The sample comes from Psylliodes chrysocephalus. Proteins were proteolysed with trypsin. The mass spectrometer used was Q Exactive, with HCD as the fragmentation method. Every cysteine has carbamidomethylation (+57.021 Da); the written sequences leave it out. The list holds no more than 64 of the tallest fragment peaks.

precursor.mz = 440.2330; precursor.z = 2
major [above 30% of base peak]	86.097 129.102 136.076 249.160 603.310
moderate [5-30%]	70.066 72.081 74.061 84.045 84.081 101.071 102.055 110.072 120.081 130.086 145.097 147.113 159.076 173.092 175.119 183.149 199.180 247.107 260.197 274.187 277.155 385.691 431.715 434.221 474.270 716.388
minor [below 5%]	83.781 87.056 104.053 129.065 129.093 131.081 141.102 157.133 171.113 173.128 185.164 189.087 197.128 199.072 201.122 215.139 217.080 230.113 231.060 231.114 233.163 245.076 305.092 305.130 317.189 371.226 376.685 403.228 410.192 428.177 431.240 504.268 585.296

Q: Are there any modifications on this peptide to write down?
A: No, none.

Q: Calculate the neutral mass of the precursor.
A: Computed: 878.451 Da. Method: (m/z − 1.00728) × 2.

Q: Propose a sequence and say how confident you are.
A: YIEAEVR
Estimated confidence: secure, 99%

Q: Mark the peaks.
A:
imm. L/I 86.10
imm. Y 136.08
a2 249.16
y5 603.31
imm. V 72.08
y2 274.19
y1 175.12
y4 474.27
imm. E 102.06
b2 277.16
imm. E-H2O 84.05
prec-NH3++ 431.72
y6 716.39
y5-H2O 585.30
y3 403.23

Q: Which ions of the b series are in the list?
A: b2.